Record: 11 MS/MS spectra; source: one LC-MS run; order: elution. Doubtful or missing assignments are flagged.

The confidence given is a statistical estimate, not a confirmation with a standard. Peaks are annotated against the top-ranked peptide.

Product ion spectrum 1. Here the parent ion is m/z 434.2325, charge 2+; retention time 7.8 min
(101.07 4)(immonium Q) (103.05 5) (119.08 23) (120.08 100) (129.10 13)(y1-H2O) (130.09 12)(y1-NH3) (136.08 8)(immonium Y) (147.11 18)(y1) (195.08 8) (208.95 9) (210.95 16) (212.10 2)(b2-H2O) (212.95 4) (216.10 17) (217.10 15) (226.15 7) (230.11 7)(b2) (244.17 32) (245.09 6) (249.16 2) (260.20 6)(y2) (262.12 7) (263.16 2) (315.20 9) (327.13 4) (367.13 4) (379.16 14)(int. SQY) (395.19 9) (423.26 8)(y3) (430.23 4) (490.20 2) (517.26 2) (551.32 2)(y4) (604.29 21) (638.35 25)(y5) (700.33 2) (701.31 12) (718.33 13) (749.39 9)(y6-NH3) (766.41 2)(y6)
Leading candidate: TQSQYIK, 98%

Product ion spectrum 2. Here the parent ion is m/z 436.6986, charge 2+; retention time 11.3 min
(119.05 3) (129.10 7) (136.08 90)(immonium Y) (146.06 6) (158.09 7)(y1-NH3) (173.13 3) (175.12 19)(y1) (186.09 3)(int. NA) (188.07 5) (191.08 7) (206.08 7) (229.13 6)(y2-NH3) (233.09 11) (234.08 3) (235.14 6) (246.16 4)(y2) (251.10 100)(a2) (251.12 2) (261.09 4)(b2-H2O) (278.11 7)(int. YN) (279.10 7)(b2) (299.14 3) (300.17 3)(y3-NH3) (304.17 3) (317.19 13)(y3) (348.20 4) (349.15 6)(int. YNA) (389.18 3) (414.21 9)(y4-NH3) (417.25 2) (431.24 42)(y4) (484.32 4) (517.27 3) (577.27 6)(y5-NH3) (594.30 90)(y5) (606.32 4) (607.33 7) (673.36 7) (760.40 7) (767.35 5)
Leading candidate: DYYNAAR, 95%

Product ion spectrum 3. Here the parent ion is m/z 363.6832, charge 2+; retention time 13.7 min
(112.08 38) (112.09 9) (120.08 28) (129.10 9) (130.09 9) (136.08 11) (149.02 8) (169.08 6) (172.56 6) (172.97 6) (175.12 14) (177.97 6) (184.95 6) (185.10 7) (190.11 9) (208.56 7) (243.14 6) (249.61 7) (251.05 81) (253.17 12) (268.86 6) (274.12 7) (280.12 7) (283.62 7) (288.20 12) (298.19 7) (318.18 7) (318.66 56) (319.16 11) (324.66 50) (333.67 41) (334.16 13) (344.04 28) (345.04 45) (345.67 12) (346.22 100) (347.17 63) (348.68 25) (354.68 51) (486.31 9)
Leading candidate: unknown

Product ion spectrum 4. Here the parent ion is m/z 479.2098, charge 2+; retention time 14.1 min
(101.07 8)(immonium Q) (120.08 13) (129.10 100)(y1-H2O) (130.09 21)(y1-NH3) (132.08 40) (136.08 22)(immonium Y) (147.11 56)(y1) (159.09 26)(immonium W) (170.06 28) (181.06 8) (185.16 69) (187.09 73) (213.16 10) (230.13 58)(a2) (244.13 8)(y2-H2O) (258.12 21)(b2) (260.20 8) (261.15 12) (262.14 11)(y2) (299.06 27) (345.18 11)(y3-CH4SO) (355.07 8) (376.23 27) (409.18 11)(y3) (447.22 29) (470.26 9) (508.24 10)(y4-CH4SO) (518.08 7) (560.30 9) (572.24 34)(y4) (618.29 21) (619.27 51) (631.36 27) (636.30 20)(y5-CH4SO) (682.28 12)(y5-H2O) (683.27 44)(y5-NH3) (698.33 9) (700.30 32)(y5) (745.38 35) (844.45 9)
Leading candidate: AWQYM(ox)DK, 95%

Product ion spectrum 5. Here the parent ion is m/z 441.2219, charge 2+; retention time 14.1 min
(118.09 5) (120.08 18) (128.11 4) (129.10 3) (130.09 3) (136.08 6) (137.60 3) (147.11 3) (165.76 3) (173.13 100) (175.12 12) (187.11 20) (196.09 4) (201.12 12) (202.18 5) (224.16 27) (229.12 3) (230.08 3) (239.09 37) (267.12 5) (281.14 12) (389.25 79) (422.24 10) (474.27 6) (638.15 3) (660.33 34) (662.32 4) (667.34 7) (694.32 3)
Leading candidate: none found

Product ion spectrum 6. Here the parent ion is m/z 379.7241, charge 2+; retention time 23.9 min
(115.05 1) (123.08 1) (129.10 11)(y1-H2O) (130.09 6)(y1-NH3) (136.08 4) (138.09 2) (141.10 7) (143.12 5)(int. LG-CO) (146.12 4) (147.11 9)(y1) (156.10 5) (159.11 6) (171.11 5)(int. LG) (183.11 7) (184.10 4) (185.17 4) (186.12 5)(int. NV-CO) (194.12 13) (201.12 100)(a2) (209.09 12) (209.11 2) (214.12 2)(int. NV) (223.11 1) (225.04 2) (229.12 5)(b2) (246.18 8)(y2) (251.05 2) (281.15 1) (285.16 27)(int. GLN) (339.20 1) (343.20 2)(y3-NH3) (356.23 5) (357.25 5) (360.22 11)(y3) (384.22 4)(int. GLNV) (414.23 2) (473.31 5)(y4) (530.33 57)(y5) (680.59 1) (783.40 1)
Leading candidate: DLGLNVK, 85%

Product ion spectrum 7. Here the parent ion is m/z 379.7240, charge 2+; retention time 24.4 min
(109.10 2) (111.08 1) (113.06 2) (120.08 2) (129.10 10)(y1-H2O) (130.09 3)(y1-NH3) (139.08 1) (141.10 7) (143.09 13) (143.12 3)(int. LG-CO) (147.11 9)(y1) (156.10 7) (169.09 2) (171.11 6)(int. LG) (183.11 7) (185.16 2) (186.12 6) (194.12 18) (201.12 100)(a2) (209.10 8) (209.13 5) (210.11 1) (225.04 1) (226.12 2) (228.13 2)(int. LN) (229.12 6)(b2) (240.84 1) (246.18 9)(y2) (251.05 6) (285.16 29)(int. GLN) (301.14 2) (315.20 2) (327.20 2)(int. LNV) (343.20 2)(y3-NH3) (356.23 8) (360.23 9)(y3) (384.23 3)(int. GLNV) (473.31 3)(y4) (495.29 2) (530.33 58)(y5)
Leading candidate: DLGLNVK, 85%

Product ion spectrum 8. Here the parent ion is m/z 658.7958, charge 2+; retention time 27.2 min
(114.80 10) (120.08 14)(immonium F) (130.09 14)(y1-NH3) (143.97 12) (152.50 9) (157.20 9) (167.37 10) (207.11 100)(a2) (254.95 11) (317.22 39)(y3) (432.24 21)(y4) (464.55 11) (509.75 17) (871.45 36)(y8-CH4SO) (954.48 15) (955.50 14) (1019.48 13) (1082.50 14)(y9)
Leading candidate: SFM(ox)ENM(ox)IDGLK, 55%

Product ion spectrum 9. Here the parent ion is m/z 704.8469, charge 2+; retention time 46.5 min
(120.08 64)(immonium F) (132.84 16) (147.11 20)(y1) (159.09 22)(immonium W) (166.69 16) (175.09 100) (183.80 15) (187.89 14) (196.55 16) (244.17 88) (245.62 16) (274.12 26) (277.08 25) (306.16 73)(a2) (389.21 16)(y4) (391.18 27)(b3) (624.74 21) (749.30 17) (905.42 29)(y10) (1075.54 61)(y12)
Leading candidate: FWGLGSDGTVGANK, 90%

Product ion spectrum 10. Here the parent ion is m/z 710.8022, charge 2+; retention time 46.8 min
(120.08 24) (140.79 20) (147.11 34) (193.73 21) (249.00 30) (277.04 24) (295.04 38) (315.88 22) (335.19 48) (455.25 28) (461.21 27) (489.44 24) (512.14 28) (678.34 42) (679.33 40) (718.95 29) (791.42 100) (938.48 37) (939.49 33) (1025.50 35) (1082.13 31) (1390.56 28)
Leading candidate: not identified

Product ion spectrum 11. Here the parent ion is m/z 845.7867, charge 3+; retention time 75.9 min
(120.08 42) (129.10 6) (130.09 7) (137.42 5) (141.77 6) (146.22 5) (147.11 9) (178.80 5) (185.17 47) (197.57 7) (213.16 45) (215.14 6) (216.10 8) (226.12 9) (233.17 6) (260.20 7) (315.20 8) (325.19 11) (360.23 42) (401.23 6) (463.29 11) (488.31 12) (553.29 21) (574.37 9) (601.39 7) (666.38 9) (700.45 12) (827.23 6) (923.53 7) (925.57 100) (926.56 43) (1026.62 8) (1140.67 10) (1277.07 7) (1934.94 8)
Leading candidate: unknown

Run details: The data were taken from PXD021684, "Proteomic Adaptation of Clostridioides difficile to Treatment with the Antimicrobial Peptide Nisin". Sample organism: Clostridioides difficile 630. The sample: strain: 630Δerm; genotype: wild type; material: cells; medium: brain heart infusion; treatment: none (control, before nisin); time: 0 min; extract: membrane fraction; method: Q Exactive, top10 DDA. Protease used: trypsin. The peptide ions were fragmented by HCD.